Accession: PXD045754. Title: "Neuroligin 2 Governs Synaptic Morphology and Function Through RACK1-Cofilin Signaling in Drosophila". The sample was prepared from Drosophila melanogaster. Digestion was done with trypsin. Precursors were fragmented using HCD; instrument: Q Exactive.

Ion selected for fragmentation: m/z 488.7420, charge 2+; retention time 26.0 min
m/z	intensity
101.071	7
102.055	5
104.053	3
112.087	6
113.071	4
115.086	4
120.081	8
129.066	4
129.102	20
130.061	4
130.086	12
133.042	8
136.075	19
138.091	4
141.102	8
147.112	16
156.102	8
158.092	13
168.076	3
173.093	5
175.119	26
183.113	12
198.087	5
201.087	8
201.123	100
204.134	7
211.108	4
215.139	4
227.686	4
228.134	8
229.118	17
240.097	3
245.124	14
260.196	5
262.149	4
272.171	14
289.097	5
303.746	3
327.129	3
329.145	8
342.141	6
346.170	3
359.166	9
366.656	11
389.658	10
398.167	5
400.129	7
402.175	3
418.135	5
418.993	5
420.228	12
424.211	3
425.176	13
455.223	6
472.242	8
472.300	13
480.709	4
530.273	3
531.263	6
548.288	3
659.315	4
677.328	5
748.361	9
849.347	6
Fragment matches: imm. Q at 101.071; imm. E at 102.055; y1-H2O at 129.102; y1-NH3 at 130.086; imm. C(cam) at 133.042; y1 at 147.112; a2 at 201.123; b2-H2O at 211.108; b2 at 229.118; y2 at 260.196; internal AEQ at 329.145; internal EQC[Carbamidomethyl]-H2O at 400.129; internal EQC[Carbamidomethyl] at 418.135; y3 at 420.228; y4-H2O at 530.273; y4-NH3 at 531.263; y4 at 548.288; y5-H2O at 659.315; y5 at 677.328; y6 at 748.361
Proposed sequence: DLAEQC[Carbamidomethyl]IK [confident, 99%]
Formula: C40H69N11O15S
Precursor error: -0.1 ppm
From protein: E3 ubiquitin-protein ligase Ufd4 (Ufd4, Q9VL06)
Position in protein: 118-125
Residues whose order the peaks leave open: D1-L2